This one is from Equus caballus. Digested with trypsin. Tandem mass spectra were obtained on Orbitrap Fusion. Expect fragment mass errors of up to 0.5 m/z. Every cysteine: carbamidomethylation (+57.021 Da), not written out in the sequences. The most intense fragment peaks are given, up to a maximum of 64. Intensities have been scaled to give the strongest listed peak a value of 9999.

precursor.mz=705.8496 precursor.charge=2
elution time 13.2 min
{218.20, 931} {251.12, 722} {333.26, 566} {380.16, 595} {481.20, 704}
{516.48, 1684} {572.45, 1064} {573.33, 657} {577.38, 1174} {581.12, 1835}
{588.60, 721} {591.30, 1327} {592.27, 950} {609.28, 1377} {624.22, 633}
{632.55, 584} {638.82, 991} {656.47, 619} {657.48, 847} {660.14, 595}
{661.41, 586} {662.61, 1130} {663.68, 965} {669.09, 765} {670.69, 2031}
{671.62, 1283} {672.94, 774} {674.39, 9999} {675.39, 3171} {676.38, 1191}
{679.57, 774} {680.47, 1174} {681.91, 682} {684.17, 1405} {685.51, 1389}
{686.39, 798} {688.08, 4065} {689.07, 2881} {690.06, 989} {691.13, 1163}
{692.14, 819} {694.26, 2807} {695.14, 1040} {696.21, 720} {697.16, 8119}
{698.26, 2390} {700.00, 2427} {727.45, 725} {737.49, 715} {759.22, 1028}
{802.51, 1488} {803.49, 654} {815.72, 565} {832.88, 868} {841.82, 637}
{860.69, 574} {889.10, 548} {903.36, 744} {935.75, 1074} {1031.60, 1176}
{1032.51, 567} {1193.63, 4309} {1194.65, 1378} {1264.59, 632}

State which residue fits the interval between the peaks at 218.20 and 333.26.
The match is aspartate (D): gap 115.06, residue mass 115.03.

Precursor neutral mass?
Result 1409.685 Da; calc: (m/z − 1.00728) × 2.

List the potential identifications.
SYETQKPPFDAK
Estimated confidence: 0.99
Other possibilities: -

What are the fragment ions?
y2 218.20 | b2 251.12 | y3 333.26 | b3 380.16 | b4 481.20 | y9++ 516.48 | y5 577.38 | y10++ 581.12 | b5-H2O 591.30 | b5 609.28 | y6-H2O 656.47 | y11++ 662.61 | y6 674.39 | y6 isotope 675.39 | parent-H2O++ 697.16 | b6 737.49 | y7 802.51 | y7 isotope 803.49 | y9 1031.60 | y9 isotope 1032.51 | b10 1193.63 | b10 isotope 1194.65 | b11 1264.59